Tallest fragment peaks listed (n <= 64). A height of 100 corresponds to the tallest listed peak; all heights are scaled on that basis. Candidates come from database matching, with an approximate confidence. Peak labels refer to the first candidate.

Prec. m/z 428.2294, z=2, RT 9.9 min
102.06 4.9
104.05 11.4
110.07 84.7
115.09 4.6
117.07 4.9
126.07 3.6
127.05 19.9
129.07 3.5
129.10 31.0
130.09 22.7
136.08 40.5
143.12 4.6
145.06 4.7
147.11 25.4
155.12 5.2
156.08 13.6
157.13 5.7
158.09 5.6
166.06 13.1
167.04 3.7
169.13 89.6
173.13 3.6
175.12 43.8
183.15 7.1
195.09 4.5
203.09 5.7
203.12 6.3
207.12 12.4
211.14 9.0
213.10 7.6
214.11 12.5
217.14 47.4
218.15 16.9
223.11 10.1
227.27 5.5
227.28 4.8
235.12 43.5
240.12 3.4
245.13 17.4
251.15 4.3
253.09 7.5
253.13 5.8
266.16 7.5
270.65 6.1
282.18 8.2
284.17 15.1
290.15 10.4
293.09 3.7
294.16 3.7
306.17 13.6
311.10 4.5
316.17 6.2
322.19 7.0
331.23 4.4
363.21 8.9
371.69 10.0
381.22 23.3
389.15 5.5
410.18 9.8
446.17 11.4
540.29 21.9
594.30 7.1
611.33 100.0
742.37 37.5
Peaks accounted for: 175.12 = y1 | 290.15 = y2 | 540.29 = y4 | 270.65 = y4^2 | 611.33 = y5 | 306.17 = y5^2 | 742.37 = y6 | 371.69 = y6^2 | 245.13 = b2 | 316.17 = b3 | 158.09 = y1-NH3 | 410.18 = y3-NH3 | 594.30 = y5-NH3 | 217.14 = a2 | 203.09 = internal MA | 251.15 = internal LH | 253.09 = internal HD | 322.19 = internal ALH | 104.05 = Imm-M | 110.07 = Imm-H
Match: LMALHDR, probability 95%
Modified residues: none; Precursor mass error: +1.2 ppm; Share of listed intensity explained: 45%; Cleavages seen: 5 of 6; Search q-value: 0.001; Neutral mass: 854.444 Da; Order taken from the database: L4-H5

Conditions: Peptides were produced with trypsin as the protease. Fragmentation type: HCD.